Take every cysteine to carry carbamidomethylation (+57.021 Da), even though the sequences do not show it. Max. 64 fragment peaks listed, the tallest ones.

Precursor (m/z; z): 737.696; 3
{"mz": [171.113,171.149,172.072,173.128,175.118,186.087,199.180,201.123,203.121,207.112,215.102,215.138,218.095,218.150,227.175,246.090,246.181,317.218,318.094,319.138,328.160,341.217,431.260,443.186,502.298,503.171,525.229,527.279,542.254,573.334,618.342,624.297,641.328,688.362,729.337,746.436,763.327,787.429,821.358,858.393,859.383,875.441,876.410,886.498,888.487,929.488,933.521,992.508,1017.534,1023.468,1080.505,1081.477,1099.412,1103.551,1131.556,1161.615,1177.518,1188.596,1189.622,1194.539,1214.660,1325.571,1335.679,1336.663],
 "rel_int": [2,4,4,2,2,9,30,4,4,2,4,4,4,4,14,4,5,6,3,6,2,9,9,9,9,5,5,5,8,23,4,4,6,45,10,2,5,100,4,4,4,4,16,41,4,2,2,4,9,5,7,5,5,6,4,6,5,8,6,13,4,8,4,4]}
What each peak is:
* 171.113 = internal AV
* 172.072 = internal GN
* 186.087 = internal NA
* 199.180 = a2
* 215.102 = internal VD
* 218.095 = internal NM-CO
* 227.175 = b2
* 246.090 = internal NM
* 246.181 = y2
* 317.218 = y3
* 318.094 = internal DSD
* 319.138 = internal FGN
* 328.160 = internal AANA
* 341.217 = b3
* 431.260 = y4
* 502.298 = y5
* 527.279 = b5
* 573.334 = y6
* 688.362 = y7
* 729.337 = b7
* 787.429 = y8
* 858.393 = b8-H2O
* 859.383 = b8-NH3
* 876.410 = b8
* 886.498 = y9
* 1017.534 = y10
* 1023.468 = b9
* 1080.505 = b10
* 1177.518 = b11-NH3
* 1188.596 = y12
* 1194.539 = b11
* 1325.571 = b12
* 1335.679 = y13
Top candidate: IINADSDFFGNMVVDAANAVK
Posterior probability: 0.99
Mods: none; Molecular formula: C97H151N25O32S; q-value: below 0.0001; Organism: Nasonia vitripennis; Residues whose order the peaks leave open: A4-D5, S6-D7, V20-K21

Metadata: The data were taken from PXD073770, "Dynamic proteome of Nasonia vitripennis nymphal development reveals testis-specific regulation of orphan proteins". organism=Nasonia vitripennis. The peptides result from digestion with trypsin. Note that the instrument was Q Exactive HF.